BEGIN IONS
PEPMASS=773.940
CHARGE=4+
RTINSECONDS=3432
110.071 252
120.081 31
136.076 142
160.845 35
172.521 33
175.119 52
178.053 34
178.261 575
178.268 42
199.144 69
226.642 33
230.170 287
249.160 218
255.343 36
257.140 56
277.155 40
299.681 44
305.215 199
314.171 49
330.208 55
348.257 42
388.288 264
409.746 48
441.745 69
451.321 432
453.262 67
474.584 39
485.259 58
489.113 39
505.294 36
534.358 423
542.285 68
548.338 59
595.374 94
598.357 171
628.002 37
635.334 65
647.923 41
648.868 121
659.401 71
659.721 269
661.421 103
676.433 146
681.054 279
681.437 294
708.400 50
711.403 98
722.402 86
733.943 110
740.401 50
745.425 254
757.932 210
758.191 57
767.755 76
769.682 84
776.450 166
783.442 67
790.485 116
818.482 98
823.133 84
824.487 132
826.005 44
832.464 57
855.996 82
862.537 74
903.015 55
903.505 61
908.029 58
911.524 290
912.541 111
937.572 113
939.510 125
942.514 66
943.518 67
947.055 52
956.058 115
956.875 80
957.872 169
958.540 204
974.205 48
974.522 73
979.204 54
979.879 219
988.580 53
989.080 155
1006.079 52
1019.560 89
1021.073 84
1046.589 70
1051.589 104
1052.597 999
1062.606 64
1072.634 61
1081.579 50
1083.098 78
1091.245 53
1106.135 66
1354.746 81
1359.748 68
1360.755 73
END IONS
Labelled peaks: y_1 +K[TMTpro] = 451.32; y_2 +M[Oxidation] = 598.36; y_2²⁺ = 299.68; y_3 +F = 745.43; y_4²⁺ +H = 441.75; y_5²⁺ +S = 485.26; y_6²⁺ +N = 542.29; y_8²⁺ +SV = 635.33; y_10²⁺ +K[TMTpro]L = 908.03; y_12²⁺ +PE = 1021.07; y_12³⁺ = 681.05; b_2 +LY = 277.16; b_4 +DK[TMTpro] = 824.49; b_5 +I = 937.57; b_6 +D = 1052.60; b_9²⁺ +PEK[TMTpro] = 856.00; b_10²⁺ +L = 912.54; b_11²⁺ +S = 956.06; b_13²⁺ +VN = 1062.61; b_14²⁺ +S = 1106.14; b_15³⁺ +H = 783.44; b_16³⁺ +F = 832.46; y_2-CH4SO = 534.36; y_4-CH4SO = 818.48; y_4-CH4SO²⁺ = 409.75; y_5-CH4SO²⁺ = 453.26; y_6-CH4SO = 1019.56; y_12-CH4SO²⁺ = 989.08; b_11-H2O²⁺ = 947.06; a_2 = 249.16; p-NH3⁴⁺ = 769.68; int. PEK[TMTpro] = 659.40; int. DK[TMTpro]I = 661.42; int. YDK[TMTpro] = 711.40; int. DK[TMTpro]ID = 776.45; imm. H = 110.07; imm. F = 120.08; imm. Y = 136.08; cleaved tag = 305.22
Peptide candidates:
  LYDK[TMTpro]IDPEK[TMTpro]LSVNSHFM[Oxidation]K[TMTpro] (almost certain, 99%)
Calculated mass: 3091.7198 Da; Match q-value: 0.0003; Source protein: Acyl carrier protein, mitochondrial (Ndufab1, Q9CR21); Protein's organism: Mus musculus; Neutral mass: 3091.731 Da

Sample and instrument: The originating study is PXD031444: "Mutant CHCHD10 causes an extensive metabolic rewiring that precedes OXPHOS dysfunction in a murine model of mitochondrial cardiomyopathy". Sample species: Mus musculus. The sample: material: heart. Proteolysis was carried out with trypsin. Acquisition: HCD on Orbitrap Fusion Lumos.